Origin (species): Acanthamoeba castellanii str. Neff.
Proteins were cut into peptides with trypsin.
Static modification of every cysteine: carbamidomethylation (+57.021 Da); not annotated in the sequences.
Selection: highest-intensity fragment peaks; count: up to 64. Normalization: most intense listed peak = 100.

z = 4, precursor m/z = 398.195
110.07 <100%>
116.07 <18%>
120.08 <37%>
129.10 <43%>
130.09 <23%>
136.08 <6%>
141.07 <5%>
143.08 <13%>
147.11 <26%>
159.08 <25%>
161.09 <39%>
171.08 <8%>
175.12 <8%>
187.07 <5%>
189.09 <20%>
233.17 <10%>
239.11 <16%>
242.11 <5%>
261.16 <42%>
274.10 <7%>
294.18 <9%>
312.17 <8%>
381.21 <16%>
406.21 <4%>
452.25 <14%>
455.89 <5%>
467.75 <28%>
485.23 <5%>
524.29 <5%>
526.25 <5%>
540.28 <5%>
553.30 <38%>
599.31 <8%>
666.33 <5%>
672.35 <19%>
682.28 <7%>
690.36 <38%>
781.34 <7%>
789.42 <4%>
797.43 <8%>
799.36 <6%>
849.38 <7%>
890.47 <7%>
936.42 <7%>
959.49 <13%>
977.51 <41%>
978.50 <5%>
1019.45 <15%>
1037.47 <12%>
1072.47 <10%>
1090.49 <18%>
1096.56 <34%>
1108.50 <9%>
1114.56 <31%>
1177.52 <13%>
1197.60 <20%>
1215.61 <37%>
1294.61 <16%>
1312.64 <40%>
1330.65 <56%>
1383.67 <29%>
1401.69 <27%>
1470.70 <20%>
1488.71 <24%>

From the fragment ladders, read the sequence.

Neutral mass 1588.751 Da (precursor m/z 398.195, 4+).

y series, C-terminal end first, starting from the mass of water plus a proton (19.018):
y1 147.11: +128.09 = K
y2 294.18: +147.07 = F
y3 381.21: +87.03 = S
y4 452.25: +71.04 = A
y5 553.30: +101.05 = T
y6 690.36: +137.06 = H
y7 789.42: +99.06 = V
y8 890.47: +101.05 = T
y9 977.51: +87.04 = S
y10 1114.56: +137.05 = H
y11 1215.61: +101.05 = T
y12 1330.65: +115.04 = D
y13 1401.69: +71.04 = A
y14 1488.71: +87.02 = S
Going from the last y ion to the whole peptide (MH+): 101.05 = T

b ladder as read from the N-terminus, with a proton (1.007) as the base:
b2 189.09: +188.08 = a gap that fits S + T (order open)
b 1037.47: +848.38 = unidentified residues

Calculated mass 1588.748 Da; matched peptide TSADTHSTVHTASFK.

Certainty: firm
Assigned peaks: {"immonium H": 110.07, "y12+": 1330.65, "y1-H2O+": 129.10, "y9+": 977.51, "y12-H2O+": 1312.64, "a2+": 161.09, "y5+": 553.30, "y6+": 690.36, "immonium F": 120.08, "y11+": 1215.61, "y10-H2O+": 1096.56, "y10+": 1114.56, "y13-H2O+": 1383.67, "y13+": 1401.69, "y1+": 147.11, "internal SA": 159.08, "y14+": 1488.71, "y1-NH3+": 130.09, "y11-H2O+": 1197.60, "b2+": 189.09, "y14-H2O+": 1470.70, "y6-H2O+": 672.35, "internal TH": 239.11, "y3+": 381.21, "b10-H2O+": 1019.45, "y4+": 452.25, "y9-H2O+": 959.49, "b10+": 1037.47, "y2+": 294.18, "b2-H2O+": 171.08, "y11-H2O++": 599.31, "internal SAD": 274.10, "y8+": 890.47, "b7-H2O+": 682.28, "internal SA-H2O": 141.07, "internal AD": 187.07, "b3-H2O+": 242.11, "y7+": 789.42}